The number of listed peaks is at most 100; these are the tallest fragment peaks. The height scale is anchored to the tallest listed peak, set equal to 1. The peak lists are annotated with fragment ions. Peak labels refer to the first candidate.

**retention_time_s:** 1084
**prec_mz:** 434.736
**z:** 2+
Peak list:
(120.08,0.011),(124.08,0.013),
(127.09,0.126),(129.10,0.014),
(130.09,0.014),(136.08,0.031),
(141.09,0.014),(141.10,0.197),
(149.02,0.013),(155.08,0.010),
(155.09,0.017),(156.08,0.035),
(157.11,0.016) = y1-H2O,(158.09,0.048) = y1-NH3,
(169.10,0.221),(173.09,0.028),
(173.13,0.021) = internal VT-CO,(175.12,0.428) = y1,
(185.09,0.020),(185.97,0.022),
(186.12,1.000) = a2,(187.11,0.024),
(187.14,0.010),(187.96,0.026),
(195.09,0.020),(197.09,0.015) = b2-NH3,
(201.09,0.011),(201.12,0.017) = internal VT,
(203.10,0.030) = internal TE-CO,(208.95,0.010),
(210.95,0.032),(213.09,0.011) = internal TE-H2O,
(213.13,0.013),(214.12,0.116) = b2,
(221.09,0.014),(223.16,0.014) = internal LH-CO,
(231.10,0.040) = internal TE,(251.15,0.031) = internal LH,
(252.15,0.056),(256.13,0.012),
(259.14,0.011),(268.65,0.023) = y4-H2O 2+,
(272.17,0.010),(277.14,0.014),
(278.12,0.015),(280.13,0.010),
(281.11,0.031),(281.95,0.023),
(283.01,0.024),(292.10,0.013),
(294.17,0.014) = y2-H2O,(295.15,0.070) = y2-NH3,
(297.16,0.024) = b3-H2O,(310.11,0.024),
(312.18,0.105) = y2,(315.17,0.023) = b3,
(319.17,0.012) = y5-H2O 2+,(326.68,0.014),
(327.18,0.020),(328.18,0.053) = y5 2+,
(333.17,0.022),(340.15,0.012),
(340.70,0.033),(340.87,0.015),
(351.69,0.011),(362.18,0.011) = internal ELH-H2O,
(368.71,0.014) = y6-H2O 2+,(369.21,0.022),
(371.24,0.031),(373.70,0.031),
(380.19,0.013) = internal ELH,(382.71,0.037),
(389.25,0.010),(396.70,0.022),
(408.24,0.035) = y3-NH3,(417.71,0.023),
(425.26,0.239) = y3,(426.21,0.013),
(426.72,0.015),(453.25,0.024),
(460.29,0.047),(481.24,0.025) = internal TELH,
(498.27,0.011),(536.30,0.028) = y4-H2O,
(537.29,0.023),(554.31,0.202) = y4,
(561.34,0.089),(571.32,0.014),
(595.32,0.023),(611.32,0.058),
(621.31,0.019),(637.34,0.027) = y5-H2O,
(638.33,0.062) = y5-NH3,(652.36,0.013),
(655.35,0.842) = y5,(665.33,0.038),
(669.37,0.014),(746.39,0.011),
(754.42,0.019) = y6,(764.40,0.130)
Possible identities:
#1 NVTELHR - 0.99
Modified residues: none | Monoisotopic mass: 867.4563 Da | Cleavages seen: 6 of 6 | From protein: Dynein heavy chain, cytoplasmic (PTSG_05192, F2UAS2) | Position in protein: 791-797 | Species: Salpingoeca rosetta | Neutral mass: 867.457 Da

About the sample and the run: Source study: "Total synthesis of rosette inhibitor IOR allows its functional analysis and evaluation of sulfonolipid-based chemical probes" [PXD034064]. Peptides were generated by digestion with trypsin.